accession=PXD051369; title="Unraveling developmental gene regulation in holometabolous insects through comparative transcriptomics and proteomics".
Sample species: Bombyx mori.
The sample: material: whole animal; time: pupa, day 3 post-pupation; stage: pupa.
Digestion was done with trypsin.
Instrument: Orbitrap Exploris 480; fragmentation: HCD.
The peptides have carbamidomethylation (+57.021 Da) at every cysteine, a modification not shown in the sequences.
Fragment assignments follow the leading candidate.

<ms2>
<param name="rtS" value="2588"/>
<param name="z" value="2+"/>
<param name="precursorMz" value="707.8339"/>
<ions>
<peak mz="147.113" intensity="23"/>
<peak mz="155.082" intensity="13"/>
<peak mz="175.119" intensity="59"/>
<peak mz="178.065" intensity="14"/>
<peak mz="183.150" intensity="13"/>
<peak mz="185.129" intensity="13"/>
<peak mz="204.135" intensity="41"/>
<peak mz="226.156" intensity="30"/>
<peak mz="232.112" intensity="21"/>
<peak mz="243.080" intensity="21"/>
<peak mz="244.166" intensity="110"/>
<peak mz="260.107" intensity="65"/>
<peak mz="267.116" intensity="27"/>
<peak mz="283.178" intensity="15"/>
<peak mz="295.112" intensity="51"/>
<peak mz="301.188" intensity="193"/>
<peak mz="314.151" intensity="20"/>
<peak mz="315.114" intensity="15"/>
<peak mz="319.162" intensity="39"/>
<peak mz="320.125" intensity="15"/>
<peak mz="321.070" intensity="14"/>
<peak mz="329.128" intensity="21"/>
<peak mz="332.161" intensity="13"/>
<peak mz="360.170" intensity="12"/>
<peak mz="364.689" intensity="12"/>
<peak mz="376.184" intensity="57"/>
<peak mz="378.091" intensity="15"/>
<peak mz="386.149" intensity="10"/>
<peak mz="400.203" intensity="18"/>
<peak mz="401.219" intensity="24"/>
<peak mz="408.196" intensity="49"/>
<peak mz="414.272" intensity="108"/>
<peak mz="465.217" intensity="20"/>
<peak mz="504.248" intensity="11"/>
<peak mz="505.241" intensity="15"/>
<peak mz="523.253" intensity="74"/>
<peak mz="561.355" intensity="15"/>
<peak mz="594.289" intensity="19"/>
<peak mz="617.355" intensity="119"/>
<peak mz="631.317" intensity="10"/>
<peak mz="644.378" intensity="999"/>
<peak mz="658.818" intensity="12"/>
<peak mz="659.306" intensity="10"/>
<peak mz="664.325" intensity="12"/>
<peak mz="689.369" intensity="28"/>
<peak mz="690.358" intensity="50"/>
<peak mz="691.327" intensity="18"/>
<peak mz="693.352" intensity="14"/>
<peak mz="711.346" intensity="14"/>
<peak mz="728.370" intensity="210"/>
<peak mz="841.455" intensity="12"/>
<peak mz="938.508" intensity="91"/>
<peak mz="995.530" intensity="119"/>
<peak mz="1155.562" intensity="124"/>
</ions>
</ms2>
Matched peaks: 175.119: y1, 631.317: y5, 728.370: y6, 364.689: y6++, 841.455: y7, 938.508: y8, 995.530: y9, 1155.562: y10, 260.107: b2, 711.346: y6-NH3, 232.112: a2, 315.114: int. CGP, 378.091: int. CCG
Sequences that fit:
- VCCGPLPAQQER, probability 0.99
Error: +2.8 ppm
Share of listed intensity explained: 24%
Cleavages seen: 7 of 11
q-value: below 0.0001
Protein's organism: Bombyx mori
Neutral mass: 1413.653 Da
Residues the ladder does not order: V1-C2, A8-E11